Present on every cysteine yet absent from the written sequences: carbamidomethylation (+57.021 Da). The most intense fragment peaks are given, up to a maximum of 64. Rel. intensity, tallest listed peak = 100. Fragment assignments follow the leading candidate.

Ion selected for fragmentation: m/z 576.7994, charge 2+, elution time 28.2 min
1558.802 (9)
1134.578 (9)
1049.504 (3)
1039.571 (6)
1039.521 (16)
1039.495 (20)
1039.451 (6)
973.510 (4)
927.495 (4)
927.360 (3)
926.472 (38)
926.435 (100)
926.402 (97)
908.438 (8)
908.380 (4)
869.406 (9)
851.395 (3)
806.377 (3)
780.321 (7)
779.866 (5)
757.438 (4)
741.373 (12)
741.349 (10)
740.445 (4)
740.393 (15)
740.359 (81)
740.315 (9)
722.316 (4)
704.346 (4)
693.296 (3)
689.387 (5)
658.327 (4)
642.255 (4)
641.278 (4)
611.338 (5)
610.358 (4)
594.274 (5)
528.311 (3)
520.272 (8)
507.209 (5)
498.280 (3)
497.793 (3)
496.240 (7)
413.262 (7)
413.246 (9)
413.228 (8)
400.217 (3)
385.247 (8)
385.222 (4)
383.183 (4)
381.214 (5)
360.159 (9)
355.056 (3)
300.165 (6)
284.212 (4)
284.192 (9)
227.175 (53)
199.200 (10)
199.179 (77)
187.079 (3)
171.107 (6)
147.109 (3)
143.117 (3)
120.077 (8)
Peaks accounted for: 381.214 y3 +FSK, 496.240 y4 +D, 740.359 y6 +PF, 869.406 y7 +E, 926.435 y8 +G, 1039.521 y9 +I, 227.175 b2 +II, 284.192 b3 +G, 413.246 b4 +E, 851.395 y7-H2O, 199.179 a2, 385.247 a4
Assignment: IIGEPFDFSK, 99%
Elemental formula: C55H81N11O16 | Cleavages seen: 6 of 9 | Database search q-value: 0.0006 | Stretches of unproven order: P5-F6, F8-K10

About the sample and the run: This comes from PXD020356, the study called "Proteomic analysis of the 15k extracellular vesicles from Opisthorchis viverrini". Taxonomy: Opisthorchis viverrini. Conditions of this sample: material: extracellular vesicles pelleting at 15,000 g (microvesicles); extract: EV cargo (luminal) proteins. For digestion, trypsin was used. The data come from TripleTOF 6600.